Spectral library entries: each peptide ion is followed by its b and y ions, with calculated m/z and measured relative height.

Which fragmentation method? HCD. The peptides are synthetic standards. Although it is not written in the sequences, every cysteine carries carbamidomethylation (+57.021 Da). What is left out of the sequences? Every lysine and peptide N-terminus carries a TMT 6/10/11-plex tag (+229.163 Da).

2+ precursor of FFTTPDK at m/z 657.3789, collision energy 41
376.276 100 y1
377.239 72 b1
491.303 8 y2
524.307 44 b2
588.355 91 y3
625.355 41 b3
689.403 19 y4
726.402 25 b4
790.451 14 y5
937.519 15 y6
938.482 14 b6

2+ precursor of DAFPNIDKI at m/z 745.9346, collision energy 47
345.197 100 b1
416.234 67 b2
489.360 28 y2
563.303 27 b3
604.387 7 y3
660.355 2 b4
717.471 3 y4
774.398 6 b5
831.514 2 y5
928.567 5 y6
1002.509 2 b7

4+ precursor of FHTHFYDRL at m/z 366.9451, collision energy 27
132.102 2 y1
251.473 12 b4 3+
257.652 9 b2 2+
283.650 3 y4 2+
284.145 2 y6 3+
288.203 32 y2
300.496 2 b5 3+
308.176 7 b3 2+
357.184 10 y5 2+
363.514 7 y8 3+
376.706 49 b4 2+
393.192 2 b7 3+
403.230 93 y3
425.714 10 y6 2+
445.226 4 b8 3+
450.240 11 b5 2+
476.238 12 y7 2+
514.298 26 b2
544.767 4 y8 2+
566.293 100 y4
589.285 1 b7 2+
615.345 30 b3
713.362 27 y5
752.404 2 b4
850.421 2 y6

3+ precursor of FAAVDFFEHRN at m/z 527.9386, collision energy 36
133.061 1 y1
213.614 9 y3 2+
278.135 2 y4 2+
289.162 10 y2
351.670 10 y5 2+
377.239 11 b1
425.204 10 y6 2+
426.221 46 y3
448.276 35 b2
482.717 3 y7 2+
519.313 100 b3
555.263 44 y4
618.381 24 b4
702.332 38 y5
733.408 98 b5
849.400 12 y6
880.477 15 b6
964.427 12 y7
1027.545 2 b7

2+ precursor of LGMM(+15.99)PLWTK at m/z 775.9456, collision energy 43
343.254 48 b1
376.276 80 y1
400.276 82 b2
477.323 70 y2
531.316 100 b3
663.403 55 y3
678.352 10 b4
776.487 12 y4
873.540 51 y5
888.488 3 b6

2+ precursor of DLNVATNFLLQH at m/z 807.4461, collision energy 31
156.077 100 y1
284.135 26 y2
345.197 8 b1
397.219 25 y3
458.281 5 b2
510.303 9 y4
572.324 11 b3
657.372 5 y5
671.393 22 b4
742.430 25 b5
771.415 3 y6
843.477 15 b6
872.462 3 y7
943.500 3 y8
957.520 30 b7
1042.568 1 y9
1104.589 35 b8
1156.611 2 y10
1217.673 42 b9
1269.695 1 y11
1330.757 36 b10
1458.815 23 b11

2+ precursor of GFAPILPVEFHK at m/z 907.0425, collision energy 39
287.192 38 b1
376.276 82 y1
434.260 79 b2
493.287 11 y6 2+
505.297 100 b3
513.335 50 y2
602.350 18 b4
660.403 38 y3
715.434 70 b5
789.446 18 y4
828.518 61 b6
985.567 70 y6
1024.639 10 b8
1098.651 15 y7
1153.682 11 b9
1308.788 21 y9
1379.825 8 y10

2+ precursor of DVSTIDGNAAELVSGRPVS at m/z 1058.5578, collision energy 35
205.118 1 y2
302.171 19 y3
345.197 100 b1
444.266 41 b2
458.272 3 y4
515.294 8 y5
531.298 30 b3
602.326 17 y6
632.345 30 b4
701.394 8 y7
745.429 14 b5
814.478 16 y8
860.456 53 b6
907.976 12 b16 2+
917.478 6 b7
943.521 4 y9
956.502 3 b17 2+
1006.036 4 b18 2+
1014.558 6 y10
1031.521 9 b8
1085.595 7 y11
1102.558 7 b9
1173.595 5 b10
1199.638 2 y12
1256.659 39 y13
1302.637 8 b11
1371.686 11 y14
1415.722 3 b12
1484.770 4 y15
1514.790 1 b13
1585.818 3 y16
1672.850 6 y17
1771.918 4 y18